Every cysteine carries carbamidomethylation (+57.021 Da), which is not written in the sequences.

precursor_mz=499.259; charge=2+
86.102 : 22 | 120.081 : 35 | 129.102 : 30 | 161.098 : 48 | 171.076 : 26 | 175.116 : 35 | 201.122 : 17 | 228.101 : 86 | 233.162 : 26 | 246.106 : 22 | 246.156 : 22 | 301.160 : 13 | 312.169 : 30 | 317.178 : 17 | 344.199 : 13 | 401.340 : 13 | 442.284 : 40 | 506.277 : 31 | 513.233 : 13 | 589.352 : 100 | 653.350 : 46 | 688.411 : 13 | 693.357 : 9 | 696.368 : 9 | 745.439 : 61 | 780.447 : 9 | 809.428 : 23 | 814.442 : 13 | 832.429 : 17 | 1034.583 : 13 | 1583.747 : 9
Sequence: TSGVFIM[Oxidation]AR (99%)
Elemental formula: C43H72N12O13S
Theoretical neutral mass: 996.5063 Da
Explained intensity: 39%
Cleavages seen: 6 of 8
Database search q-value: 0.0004
Protein: Phosphate acetyltransferase (pta, P39646)
Taxon: Bacillus subtilis
Observed mass: 996.503 Da
Residues the ladder does not order: T1-S2, I6-M7
Fragment matches: 175.116 y1, 246.156 y2, 506.277 y4, 653.350 y5, 809.428 y7, 246.106 b3, 688.411 y6-CH4SO, 171.076 b2-H2O, 228.101 b3-H2O, 120.081 imm. F

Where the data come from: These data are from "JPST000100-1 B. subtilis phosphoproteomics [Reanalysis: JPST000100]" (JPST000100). The material is from Bacillus subtilis. The sample: extract: phosphopeptide enrichment. Proteins were subjected to digestion with trypsin. Which instrument? TripleTOF 5600.